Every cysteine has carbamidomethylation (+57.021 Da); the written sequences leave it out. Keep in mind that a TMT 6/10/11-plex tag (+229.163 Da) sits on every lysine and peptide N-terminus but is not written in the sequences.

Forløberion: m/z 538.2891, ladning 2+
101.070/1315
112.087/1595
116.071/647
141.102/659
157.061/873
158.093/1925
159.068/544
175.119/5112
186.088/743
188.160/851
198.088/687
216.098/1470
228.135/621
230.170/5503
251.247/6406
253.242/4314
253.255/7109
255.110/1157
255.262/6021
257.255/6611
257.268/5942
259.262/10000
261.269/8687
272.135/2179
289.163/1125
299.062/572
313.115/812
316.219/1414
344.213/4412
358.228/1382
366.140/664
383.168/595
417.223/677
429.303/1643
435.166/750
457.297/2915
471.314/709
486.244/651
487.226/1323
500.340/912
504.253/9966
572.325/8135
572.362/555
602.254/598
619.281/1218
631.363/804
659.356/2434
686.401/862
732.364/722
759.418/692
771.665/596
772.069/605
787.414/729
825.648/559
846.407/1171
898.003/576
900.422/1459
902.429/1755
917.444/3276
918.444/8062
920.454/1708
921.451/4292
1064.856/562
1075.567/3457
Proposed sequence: NIDSQNR (near certain, 99%)
Molecular formula: C40[13C]4H75N14[15N]O16
Precursor error: +1.5 ppm
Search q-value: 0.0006
Protein: Calcium signal-modulating cyclophilin ligand (MGAL_10B079874, A0A8B6GUM9)
Residues: 109-115
Organism: Mytilus galloprovincialis
Precursor neutral mass: 1074.564 Da
Residues whose order the peaks leave open: none
Interpreted peaks: 175.12 = y1+, 289.16 = y2+, 417.22 = y3+, 504.25 = y4+, 619.28 = y5+, 732.36 = y6+, 344.21 = b1+, 457.30 = b2+, 572.33 = b3+, 659.36 = b4+, 787.41 = b5+, 158.09 = y1-NH3+, 272.14 = y2-NH3+, 486.24 = y4-H2O+, 487.23 = y4-NH3+, 602.25 = y5-NH3+, 316.22 = a1+, 429.30 = a2+, 631.36 = a4+, 759.42 = a5+, 1075.57 = precursor+, 101.07 = imm. Q, 112.09 = imm. R-NH3, 230.17 = whole tag

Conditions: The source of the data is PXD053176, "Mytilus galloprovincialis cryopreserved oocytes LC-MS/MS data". Organism of origin: Mytilus galloprovincialis. Sample conditions: material: oocytes; multiplexed conditions: seawater control, DMSO 1.5 M, ethylene glycol 1.5 M, each cryoprotectant with flash freezing or monitored slow freezing; fraction: 2. The digesting enzyme was trypsin. Data were collected on LTQ Orbitrap Elite.